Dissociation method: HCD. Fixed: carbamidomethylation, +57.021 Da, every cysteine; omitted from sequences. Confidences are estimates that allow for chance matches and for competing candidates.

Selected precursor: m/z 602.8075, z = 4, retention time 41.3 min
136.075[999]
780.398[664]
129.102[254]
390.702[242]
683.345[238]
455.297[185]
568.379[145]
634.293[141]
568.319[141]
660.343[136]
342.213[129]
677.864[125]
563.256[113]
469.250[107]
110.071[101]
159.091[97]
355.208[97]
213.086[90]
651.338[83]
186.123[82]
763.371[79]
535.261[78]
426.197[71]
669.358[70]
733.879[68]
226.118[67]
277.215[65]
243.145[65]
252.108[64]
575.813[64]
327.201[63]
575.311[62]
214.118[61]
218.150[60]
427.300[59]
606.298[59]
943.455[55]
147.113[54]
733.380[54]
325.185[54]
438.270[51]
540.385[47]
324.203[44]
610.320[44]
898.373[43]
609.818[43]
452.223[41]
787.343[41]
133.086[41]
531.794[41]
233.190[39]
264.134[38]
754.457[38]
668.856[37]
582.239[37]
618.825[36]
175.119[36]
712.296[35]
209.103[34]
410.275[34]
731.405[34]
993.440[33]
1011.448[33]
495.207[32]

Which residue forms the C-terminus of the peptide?
Lysine, i.e. K.

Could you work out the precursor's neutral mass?
The value is 2407.201 Da, the product of (m/z − 1.00728) and 4.

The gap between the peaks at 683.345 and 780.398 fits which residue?
The peaks are 97.053 apart, matching proline (P) with residue mass 97.053.

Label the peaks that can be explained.
  136.075 Y immonium
  780.398 y7
  129.102 y1-H2O
  390.702 y7^2
  683.345 y6
  455.297 b4
  568.379 b5
  634.293 PDVNHA internal
  568.319 y5
  660.343 b12-H2O^2
  342.213 b3
  563.256 PDVNH internal
  469.250 y4
  110.071 H immonium
  159.091 W immonium
  355.208 y3
  213.086 PD internal
  186.123 NV-CO internal
  763.371 y7-NH3
  426.197 PDVN internal
  733.879 b13^2+i
  226.118 b2-NH3
  243.145 b2
  252.108 NH internal
  575.813 b10^2+i
  327.201 NVI internal
  575.311 b10^2
  214.118 NV internal
  218.150 y2
  427.300 a4
  943.455 y8
  147.113 y1
  733.380 b13^2
  325.185 b3-NH3
  438.270 b4-NH3
  540.385 a5
  324.203 b3-H2O
  610.320 b11-H2O^2+i
  609.818 b11-H2O^2
  452.223 y4-NH3
  531.794 b9^2
  754.457 b6
  618.825 b11^2
  209.103 HA internal
  495.207 WGNH internal

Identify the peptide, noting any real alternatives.
KNVIIWGNHSSTQYPDVNHAK - 99%

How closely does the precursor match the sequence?
Theoretical m/z = 602.8081, thus error = -1.0 ppm.

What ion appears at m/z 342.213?
It is b3 at m/z 342.213: the first 3 residues (KNV), charge 1+.